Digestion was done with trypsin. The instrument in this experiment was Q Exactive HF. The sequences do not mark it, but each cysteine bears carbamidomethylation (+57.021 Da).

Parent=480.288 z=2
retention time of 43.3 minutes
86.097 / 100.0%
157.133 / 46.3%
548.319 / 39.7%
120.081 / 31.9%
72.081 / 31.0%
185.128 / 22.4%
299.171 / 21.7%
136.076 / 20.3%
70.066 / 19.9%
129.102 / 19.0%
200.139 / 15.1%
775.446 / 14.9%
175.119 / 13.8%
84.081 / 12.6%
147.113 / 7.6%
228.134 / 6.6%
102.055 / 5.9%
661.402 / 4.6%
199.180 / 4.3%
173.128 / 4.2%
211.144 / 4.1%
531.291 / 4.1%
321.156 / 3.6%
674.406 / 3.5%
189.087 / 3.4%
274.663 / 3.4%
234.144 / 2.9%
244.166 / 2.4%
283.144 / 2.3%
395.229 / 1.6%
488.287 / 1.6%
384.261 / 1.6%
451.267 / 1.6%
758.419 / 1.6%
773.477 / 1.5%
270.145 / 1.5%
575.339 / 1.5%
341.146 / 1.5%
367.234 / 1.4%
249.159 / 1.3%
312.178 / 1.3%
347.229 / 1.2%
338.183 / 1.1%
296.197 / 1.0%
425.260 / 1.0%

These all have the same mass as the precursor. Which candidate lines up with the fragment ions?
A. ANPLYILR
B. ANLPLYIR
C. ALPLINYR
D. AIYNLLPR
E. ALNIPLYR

Answer: E, ALNIPLYR.

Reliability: 99%
Fragment assignments: 86.10 imm(L/I), 157.13 a2, 548.32 y4, 185.13 b2, 299.17 b3, 136.08 imm(Y), 70.07 imm(P), 200.14 internal LN-28, 775.45 y6, 175.12 y1, 228.13 internal LN, 661.40 y5, 211.14 internal IP, 531.29 y4-17, 321.16 y2-17, 274.66 y4^2, 395.23 b4-17, 451.27 y3, 758.42 y6-17, 338.18 y2